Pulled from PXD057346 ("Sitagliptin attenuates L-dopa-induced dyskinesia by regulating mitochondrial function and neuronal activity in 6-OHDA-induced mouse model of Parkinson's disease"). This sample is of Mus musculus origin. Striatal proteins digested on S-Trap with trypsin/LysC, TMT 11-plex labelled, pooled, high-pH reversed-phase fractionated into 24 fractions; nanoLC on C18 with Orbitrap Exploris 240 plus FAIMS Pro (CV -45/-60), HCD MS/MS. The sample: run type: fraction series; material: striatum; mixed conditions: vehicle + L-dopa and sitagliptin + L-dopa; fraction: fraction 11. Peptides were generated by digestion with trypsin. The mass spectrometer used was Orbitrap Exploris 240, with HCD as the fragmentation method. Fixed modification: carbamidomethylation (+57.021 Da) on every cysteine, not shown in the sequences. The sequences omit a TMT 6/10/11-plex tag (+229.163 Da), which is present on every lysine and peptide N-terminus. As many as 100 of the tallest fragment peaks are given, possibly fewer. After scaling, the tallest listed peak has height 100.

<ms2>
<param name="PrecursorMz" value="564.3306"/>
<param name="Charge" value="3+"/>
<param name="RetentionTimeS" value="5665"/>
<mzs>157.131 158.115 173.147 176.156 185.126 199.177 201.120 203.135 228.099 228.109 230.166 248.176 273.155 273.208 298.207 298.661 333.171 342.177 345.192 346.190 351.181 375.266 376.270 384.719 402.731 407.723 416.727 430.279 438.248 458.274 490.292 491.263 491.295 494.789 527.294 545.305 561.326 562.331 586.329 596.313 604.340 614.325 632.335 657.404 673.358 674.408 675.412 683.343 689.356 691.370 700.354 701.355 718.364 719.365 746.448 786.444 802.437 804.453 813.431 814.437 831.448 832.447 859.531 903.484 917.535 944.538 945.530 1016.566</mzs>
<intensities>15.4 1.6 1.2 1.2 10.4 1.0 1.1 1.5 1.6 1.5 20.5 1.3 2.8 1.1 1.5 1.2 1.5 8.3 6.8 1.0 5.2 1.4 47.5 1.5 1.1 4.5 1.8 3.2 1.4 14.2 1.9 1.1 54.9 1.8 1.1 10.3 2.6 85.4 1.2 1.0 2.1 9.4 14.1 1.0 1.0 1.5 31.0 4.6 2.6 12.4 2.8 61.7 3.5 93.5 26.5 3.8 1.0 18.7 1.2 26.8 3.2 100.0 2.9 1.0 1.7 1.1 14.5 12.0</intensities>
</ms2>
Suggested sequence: DISSSLIALADK
Conf.: confident
Competing matches: none in contention
Modifications: only the fixed ones | Chemical formula: C69[13C]8H133N15[15N]2O24 | Monoisotopic mass: 1689.9918 Da | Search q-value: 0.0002 | Taxon: Mus musculus | Precursor neutral mass: 1689.970 Da | Order not shown by the fragments: none
Assigned peaks:
157.131  internal-IA-CO
185.126  internal-IA
201.120  internal-IS
230.166  tag ion
273.155  y3-NH3 2+
298.207  internal-LIA
345.192  b1
376.270  y1
430.279  a2
458.274  b2
491.295  y2
527.294  b3-H2O
545.305  b3
562.331  y3
604.340  a4
614.325  b4-H2O
632.335  b4
657.404  y4-H2O
675.412  y4
691.370  a5
701.355  b5-H2O
719.365  b5
746.448  y5
804.453  a6
814.437  b6-H2O
832.447  b6
859.531  y6
917.535  a7
945.530  b7
1016.566  b8